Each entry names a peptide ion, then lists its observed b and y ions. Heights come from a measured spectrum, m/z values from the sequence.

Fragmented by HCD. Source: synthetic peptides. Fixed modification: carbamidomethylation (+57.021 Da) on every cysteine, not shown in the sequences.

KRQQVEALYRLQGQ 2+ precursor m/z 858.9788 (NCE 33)
147.0764 -> 100 y1,
204.0979 -> 22 y2,
285.2033 -> 62 b2,
332.1565 -> 20 y3,
413.2619 -> 18 b3,
477.2800 -> 18 b8++,
541.3205 -> 13 b4,
601.3416 -> 18 y5,
636.8622 -> 83 b10++,
640.3889 -> 25 b5,
693.4042 -> 37 b11++,
757.4335 -> 40 b12++,
764.4050 -> 27 y6,
769.4315 -> 80 b6,
785.9443 -> 95 b13++,
840.4686 -> 28 b7,
877.4890 -> 20 y7,
948.5261 -> 95 y8,
953.5527 -> 40 b8,
1077.5687 -> 62 y9,
1116.6160 -> 25 b9,
1176.6372 -> 55 y10,
1304.6957 -> 27 y11,
1432.7543 -> 55 y12

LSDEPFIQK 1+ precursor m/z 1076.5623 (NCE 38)
147.1128 -> 27 y1,
201.1234 -> 29 b2,
275.1714 -> 78 y2,
316.1503 -> 100 b3,
388.2554 -> 68 y3,
445.1929 -> 70 b4,
535.3239 -> 22 y4,
542.2457 -> 36 b5,
632.3766 -> 73 y5,
689.3141 -> 38 b6

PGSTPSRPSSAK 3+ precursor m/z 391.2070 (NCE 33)
147.1128 -> 31 y1,
155.0815 -> 23 b2,
218.1499 -> 8 y2,
242.1135 -> 10 b3,
245.1370 -> 1 y5++,
305.1819 -> 4 y3,
342.1772 -> 2 b7++,
343.1612 -> 5 b4,
366.7036 -> 1 y7++,
392.2140 -> 3 y4,
415.2299 -> 63 y8++,
434.2196 -> 3 b9++,
465.7538 -> 17 y9++,
477.7356 -> 4 b10++,
489.2667 -> 12 y5,
509.2698 -> 5 y10++,
513.2542 -> 2 b11++,
537.7805 -> 28 y11++,
645.3679 -> 3 y6,
683.3471 -> 19 b7,
732.3999 -> 12 y7,
829.4526 -> 100 y8,
930.5003 -> 6 y9,
954.4639 -> 1 b10

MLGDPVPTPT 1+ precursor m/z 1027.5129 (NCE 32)
217.1183 -> 100 y2,
245.1318 -> 9 b2,
302.1533 -> 2 b3,
318.1660 -> 5 y3,
415.2187 -> 43 y4,
417.1802 -> 30 b4,
514.2330 -> 13 b5,
611.3399 -> 8 y6,
613.3014 -> 40 b6,
710.3542 -> 2 b7,
811.4019 -> 7 b8